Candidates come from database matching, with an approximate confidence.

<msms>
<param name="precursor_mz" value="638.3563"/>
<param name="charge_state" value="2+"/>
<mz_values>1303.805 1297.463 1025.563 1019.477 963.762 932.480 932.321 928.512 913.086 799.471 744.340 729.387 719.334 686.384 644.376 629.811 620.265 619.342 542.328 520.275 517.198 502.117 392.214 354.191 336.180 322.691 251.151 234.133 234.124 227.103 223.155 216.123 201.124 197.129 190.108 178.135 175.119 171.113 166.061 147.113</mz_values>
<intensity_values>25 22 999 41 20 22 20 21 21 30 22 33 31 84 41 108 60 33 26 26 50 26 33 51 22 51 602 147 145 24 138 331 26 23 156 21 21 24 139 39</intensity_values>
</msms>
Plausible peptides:
* LHPELSGPGVAAK (0.99)
Modifications: none | Formula: C57H94N16O17 | Calculated mass: 1274.6983 Da | Source protein: Zinc finger protein 787 (Znf787, Q8BIF9) | Position in protein: 199-211 | Observed mass: 1274.698 Da | Stretches of unproven order: L1-H2, S6-G7, P8-A12
Fragment annotation: {"147.113": "y1", "171.113": "internal VA", "201.124": "y2-NH3", "223.155": "a2", "227.103": "internal PE", "251.151": "b2", "542.328": "y6", "686.384": "y8", "799.471": "y9", "928.512": "y10", "1025.563": "y11"}

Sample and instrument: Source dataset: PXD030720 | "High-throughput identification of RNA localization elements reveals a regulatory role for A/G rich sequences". This sample is of Mus musculus origin. Experimental condition: material: RNA pull-down eluate from differentiated neuronal cell lysate; extract: desthiobiotinylated RNA affinity purification. Digestion enzyme: trypsin. Measured on Q Exactive HF. These are deconvoluted peaks, so an ion of higher charge, the precursor included, can appear at its 1+ m/z.